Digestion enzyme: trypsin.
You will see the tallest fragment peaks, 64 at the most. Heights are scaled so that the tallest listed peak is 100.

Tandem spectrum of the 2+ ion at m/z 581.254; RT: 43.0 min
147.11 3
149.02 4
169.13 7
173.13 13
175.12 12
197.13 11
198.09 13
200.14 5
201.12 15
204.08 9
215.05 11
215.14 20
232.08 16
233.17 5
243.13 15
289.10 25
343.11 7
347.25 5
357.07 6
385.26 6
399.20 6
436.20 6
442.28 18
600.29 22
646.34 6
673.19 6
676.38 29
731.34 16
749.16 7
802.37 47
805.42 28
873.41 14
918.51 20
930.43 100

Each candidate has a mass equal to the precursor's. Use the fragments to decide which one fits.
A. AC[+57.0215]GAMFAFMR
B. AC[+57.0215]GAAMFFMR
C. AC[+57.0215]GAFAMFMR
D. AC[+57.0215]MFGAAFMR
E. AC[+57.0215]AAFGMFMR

Candidate B.

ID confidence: very high, 99%
Annotated peaks:
175.12: y1+
204.08: a2+
232.08: b2+
289.10: b3+
436.20: y3-NH3+
600.29: y4+
731.34: y5+
802.37: y6+
873.41: y7+
930.43: y8+